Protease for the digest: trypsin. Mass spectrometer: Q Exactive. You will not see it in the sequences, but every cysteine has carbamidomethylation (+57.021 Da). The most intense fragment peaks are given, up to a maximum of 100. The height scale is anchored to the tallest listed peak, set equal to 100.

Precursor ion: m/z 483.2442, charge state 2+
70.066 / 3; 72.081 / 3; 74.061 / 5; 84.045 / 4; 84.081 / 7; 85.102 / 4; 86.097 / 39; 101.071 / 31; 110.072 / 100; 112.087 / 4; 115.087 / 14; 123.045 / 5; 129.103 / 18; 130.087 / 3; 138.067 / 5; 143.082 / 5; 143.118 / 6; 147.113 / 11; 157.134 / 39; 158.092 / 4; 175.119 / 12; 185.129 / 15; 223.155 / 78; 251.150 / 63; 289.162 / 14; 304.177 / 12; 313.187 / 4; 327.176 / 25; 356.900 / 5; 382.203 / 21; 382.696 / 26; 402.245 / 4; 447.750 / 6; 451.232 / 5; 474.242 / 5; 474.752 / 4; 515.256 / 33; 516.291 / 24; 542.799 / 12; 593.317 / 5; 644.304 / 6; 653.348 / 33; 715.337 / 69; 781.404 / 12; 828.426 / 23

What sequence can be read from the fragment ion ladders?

The neutral mass calculated from the precursor m/z 483.2442 and charge 2+ is 964.474 Da.

Starting from water plus a proton (19.018), the y series reads from the C-terminus:
y1 175.119: +156.101 = R
y ion 289.162: +114.043 = tentatively N, or G + G
y ion 515.256: +226.094 = a gap consistent with E + P
y ion 644.304: +129.048 = E
y ion 715.337: +71.033 = A
y ion 828.426: +113.089 = L/I
What remains between the final y ion and the whole peptide (MH+)? 137.06 = H

b ladder (N-terminus first), start = proton (1.007):
b2 251.150: +250.143 = a gap consistent with H + L/I
b4 451.232: +200.082 = a gap consistent with A + E

Result: HLAE<226.094><114.043>R, incomplete where a mass is shown. Each L may be isoleucine.

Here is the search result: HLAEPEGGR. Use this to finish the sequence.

226.094: PE, 226.095 by calculation
114.043: GG, 114.043 by calculation
Calculated mass 964.473 Da; observed 964.474 Da.

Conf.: 99%
Peaks accounted for:
immonium P 70.07
immonium E-H2O 84.05
immonium L/I 86.10
immonium H 110.07
immonium R-NH3 112.09
y1-NH3 158.09
y1 175.12
a2 223.16
b2 251.15
y3 289.16
b3-H2O 304.18
b4 451.23
p-H2O 2+ 474.24
y5 515.26
y6 644.30
y7 715.34
y8 828.43
Looks chimeric with: ALQHNLNR (2+), giving b2 185.13, b3 313.19, y3 402.25, y4 516.29, y5 653.35, y6 781.40